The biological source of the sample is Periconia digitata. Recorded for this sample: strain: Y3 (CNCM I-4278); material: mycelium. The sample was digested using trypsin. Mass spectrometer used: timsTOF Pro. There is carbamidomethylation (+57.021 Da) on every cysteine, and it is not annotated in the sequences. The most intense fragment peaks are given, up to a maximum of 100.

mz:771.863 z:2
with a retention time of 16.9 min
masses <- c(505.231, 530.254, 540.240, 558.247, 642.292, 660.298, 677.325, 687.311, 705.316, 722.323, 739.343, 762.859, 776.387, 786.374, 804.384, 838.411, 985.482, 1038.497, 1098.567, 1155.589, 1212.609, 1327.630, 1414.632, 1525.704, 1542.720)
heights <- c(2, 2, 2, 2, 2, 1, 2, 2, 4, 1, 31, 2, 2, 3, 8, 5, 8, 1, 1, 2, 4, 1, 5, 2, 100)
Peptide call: GASDGGLFVPHSENR
How sure: high, 99%
Modifications: none | Calculated mass: 1541.7223 Da | Intensity explained: 96% | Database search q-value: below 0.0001 | Neutral mass: 1541.711 Da | Order taken from the database: G1-S3, S12-R15
Peak identities:
| m/z | ion |
|---|---|
| 505.231 | y4 |
| 530.254 | a7 |
| 540.240 | b7-18 |
| 558.247 | b7 |
| 642.292 | y5 |
| 677.325 | a8 |
| 687.311 | b8-18 |
| 705.316 | b8 |
| 722.323 | y6-17 |
| 739.343 | y6 |
| 762.859 | precursor-18^2 |
| 776.387 | a9 |
| 786.374 | b9-18 |
| 804.384 | b9 |
| 838.411 | y7 |
| 985.482 | y8 |
| 1038.497 | b11 |
| 1098.567 | y9 |
| 1155.589 | y10 |
| 1212.609 | y11 |
| 1327.630 | y12 |
| 1542.720 | precursor |